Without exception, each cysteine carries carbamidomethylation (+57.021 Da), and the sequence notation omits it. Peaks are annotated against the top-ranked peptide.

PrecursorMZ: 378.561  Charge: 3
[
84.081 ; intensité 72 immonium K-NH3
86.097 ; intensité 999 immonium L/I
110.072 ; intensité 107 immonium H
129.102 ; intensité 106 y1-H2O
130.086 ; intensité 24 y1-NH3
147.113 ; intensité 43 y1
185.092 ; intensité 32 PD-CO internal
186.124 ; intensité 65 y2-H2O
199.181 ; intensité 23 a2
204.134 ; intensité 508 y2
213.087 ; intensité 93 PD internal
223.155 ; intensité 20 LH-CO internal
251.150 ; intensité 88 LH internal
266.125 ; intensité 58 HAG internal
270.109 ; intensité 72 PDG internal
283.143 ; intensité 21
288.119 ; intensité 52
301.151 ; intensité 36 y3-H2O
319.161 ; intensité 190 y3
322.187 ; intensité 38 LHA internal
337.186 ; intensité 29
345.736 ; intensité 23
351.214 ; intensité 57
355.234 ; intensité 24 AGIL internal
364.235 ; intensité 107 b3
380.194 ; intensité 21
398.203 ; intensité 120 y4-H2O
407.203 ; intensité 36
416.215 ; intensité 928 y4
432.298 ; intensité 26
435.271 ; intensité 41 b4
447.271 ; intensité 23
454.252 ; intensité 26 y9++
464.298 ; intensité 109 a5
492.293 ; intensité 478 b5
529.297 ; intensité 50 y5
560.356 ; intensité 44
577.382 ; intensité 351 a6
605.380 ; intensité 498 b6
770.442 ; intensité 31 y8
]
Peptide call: ILHAGILPDGK (prob. 99%)
Modifications: none
Chemical formula: C52H88N14O14
Bonds covered: 9 of 10
Protein: CENP-V/GFA domain-containing protein (SMACR_01049, A0A8S8ZWY5)
Taxon: Sordaria macrospora
Residues the ladder does not order: none

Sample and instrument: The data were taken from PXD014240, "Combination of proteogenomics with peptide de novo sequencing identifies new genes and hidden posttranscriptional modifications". The sample under study is from Sordaria macrospora. Sample details: strain: R19027 (wild type); genotype: wild type; genome: PRJNA391581; material: mycelium; time: 7 days; medium: BMM liquid medium; method: trypsin digestion, pH 8. Digestion: trypsin.